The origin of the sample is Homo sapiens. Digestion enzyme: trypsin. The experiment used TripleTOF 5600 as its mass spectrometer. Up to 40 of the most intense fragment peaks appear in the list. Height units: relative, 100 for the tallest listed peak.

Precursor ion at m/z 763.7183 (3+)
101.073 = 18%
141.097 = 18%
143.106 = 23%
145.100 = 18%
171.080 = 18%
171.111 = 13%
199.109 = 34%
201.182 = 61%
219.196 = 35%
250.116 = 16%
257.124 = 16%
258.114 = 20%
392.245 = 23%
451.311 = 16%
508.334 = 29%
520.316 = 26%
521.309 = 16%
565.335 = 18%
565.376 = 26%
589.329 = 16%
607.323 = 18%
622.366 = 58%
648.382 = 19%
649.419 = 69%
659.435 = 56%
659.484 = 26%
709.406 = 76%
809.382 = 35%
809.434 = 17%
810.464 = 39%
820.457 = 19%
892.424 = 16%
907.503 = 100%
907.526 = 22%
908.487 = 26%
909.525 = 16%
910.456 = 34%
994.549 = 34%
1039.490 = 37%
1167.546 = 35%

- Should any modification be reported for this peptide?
  Yes. Modification entry: an iTRAQ 8-plex tag on the N-terminus and an iTRAQ 8-plex tag on K17.

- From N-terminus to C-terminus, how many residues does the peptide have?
  Peptide length = 17 residues.

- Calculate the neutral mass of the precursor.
  Evaluating 3 × (m/z − 1.00728) gives 2288.133 Da.

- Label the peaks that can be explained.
  b1 at 392.245; y1 at 451.311; y2 at 508.334; b3-H2O at 589.329; y5 at 709.406; b5 at 809.382; y6 at 810.464; b6-H2O at 892.424; y7 at 907.526; b6 at 910.456; y8 at 994.549; b7 at 1039.490; b8 at 1167.546

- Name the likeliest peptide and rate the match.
  (+304.21)-SQSSDTEQQSPTSGGGK(+304.21) (99%)

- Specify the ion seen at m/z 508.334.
  m/z 508.334 is labelled y2, which refers to the last 2 residues (GK), charge 1+.

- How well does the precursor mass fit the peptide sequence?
  The deviation from the calculated m/z of 763.7187 is -0.5 ppm.

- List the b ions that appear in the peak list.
  b1, b5, b6, b7 and b8.

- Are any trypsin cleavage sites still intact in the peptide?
  No missed sites.